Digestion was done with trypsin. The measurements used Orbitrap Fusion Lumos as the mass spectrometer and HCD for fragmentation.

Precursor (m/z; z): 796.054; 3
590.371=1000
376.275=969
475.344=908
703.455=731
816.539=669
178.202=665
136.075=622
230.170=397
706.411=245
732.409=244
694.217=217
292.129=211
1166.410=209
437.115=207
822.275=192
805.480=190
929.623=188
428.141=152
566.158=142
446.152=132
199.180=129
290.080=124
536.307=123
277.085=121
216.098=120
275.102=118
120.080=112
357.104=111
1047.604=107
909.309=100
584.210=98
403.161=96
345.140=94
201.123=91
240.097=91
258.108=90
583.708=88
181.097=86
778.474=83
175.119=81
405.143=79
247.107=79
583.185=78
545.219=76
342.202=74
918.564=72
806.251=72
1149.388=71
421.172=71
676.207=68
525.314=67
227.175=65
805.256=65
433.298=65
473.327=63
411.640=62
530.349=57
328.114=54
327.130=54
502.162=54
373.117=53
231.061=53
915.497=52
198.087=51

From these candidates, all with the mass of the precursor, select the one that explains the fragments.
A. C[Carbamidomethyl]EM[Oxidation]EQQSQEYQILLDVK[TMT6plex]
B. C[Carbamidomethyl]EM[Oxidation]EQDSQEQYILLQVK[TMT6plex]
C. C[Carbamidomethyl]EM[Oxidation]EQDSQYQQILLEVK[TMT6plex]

Candidate A.

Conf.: 99%
Fragment annotation: 590.371 = y3, 376.275 = y1, 475.344 = y2, 703.455 = y4, 816.539 = y5, 136.075 = imm(Y), 230.170 = tag ion, 694.217 = b5, 292.129 = int(YQ), 1166.410 = b9, 437.115 = b3, 822.275 = b6, 929.623 = y6, 566.158 = b4, 199.180 = int(IL-CO), 290.080 = b2, 277.085 = int(EM[Oxidation]), 216.098 = int(QS), 909.309 = b7, 403.161 = int(QEY-H2O), 345.140 = int(SQE), 240.097 = int(EQ-H2O), 258.108 = int(EQ), 405.143 = int(M[Oxidation]EQ), 342.202 = int(LLD), 1149.388 = b9-NH3, 421.172 = int(QEY), 676.207 = b5-H2O, 227.175 = int(IL), 805.256 = b6-NH3, 327.130 = int(SQE-H2O), 502.162 = b4-CH4SO, 373.117 = b3-CH4SO, 198.087 = int(QS-H2O)